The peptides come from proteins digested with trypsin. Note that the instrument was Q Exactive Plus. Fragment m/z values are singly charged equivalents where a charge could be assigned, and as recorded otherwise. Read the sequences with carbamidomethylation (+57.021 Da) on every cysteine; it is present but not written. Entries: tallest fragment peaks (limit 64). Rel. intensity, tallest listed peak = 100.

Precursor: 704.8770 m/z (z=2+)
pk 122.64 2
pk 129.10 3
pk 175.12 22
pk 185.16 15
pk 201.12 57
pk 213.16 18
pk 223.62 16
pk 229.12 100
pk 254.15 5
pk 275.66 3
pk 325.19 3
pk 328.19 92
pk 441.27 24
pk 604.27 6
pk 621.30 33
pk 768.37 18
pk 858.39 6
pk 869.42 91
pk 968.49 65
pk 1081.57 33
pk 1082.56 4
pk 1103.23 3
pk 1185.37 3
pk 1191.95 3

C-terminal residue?
R, arginine.

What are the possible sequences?
1) DIVLVTFPFSDR	confident

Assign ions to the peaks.
- 175.12: y1
- 185.16: internal IV-CO
- 201.12: a2
- 213.16: internal IV
- 229.12: b2
- 328.19: b3
- 441.27: b4
- 604.27: y5-NH3
- 621.30: y5
- 768.37: y6
- 869.42: y7
- 968.49: y8
- 1081.57: y9

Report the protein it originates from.
Putative transcriptional modulator of MazE/toxin, MazF (NVIE_021260, A0A060HLN3), residues 6 to 17.

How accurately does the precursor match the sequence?
The calculated m/z is 704.8772, so the error is -0.3 ppm.

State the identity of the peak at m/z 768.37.
m/z 768.37 is identified as y6, representing the last 6 residues (FPFSDR), charge 1+.

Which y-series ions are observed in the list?
y1, y5, y6, y7, y8 and y9.